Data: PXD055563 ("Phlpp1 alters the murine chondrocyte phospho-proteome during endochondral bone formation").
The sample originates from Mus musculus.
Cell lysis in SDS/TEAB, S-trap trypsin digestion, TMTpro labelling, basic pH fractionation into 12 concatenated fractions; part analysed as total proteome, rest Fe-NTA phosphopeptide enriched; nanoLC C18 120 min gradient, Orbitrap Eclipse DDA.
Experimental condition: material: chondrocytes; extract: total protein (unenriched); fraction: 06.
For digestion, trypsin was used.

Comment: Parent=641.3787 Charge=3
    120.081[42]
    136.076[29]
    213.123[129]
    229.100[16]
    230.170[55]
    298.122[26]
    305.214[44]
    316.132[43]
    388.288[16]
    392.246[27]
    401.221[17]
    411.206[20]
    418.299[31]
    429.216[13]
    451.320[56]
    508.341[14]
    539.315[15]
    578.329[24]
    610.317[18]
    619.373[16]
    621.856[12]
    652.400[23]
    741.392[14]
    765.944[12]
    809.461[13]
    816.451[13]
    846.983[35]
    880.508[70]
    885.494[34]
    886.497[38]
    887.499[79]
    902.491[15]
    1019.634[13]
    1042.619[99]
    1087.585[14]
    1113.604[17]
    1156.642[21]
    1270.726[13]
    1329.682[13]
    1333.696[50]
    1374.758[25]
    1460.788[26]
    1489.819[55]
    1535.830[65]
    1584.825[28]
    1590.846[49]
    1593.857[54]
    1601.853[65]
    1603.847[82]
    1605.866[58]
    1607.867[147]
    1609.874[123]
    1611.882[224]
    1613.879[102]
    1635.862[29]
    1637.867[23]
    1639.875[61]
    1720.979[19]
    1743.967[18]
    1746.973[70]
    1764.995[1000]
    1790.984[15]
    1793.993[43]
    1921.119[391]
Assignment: no peptide assigned